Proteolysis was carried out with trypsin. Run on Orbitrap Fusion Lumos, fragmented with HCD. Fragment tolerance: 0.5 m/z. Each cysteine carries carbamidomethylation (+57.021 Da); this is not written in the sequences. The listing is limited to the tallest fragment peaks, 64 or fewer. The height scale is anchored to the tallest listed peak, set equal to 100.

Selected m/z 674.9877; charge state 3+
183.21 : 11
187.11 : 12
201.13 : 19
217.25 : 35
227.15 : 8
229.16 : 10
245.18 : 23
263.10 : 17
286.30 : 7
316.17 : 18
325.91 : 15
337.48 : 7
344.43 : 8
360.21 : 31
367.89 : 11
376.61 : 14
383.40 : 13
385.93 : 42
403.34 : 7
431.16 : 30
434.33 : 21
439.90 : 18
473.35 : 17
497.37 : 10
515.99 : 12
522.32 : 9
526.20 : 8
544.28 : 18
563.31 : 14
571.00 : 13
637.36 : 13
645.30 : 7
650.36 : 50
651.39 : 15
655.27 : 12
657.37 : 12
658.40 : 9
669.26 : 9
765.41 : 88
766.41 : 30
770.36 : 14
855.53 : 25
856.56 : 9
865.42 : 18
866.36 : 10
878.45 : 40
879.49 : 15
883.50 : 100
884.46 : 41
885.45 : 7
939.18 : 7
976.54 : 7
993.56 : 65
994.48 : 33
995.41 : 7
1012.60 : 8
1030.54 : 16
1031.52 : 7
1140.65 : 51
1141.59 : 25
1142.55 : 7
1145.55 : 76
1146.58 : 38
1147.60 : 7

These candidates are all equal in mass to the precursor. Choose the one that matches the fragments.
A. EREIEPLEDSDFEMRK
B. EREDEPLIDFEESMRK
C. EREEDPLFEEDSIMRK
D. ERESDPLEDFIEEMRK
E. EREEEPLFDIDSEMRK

E, EREEEPLFDIDSEMRK.

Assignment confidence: 99%
Marked peaks: 325.91 is y5^2 or y8-18^3, 337.48 is b5^2, 383.40 is y6^2, 385.93 is b6^2, 434.33 is y3, 439.90 is y7^2, 497.37 is y8^2, 515.99 is b8^2, 526.20 is b4-18, 544.28 is b4, 563.31 is y4, 571.00 is y9^2, 645.30 is a5, 650.36 is y5, 651.39 is y5 isotope, 655.27 is b5-18, 669.26 is precursor-18^3, 765.41 is y6, 766.41 is y6 isotope, 770.36 is b6, 865.42 is b7-18, 866.36 is b7-18 isotope, 878.45 is y7, 879.49 is y7 isotope, 883.50 is b7, 884.46 is b7 isotope, 976.54 is y8-17, 993.56 is y8, 994.48 is y8 isotope, 1030.54 is b8, 1031.52 is b8 isotope, 1140.65 is y9, 1141.59 is y9 isotope, 1145.55 is b9, 1146.58 is b9 isotope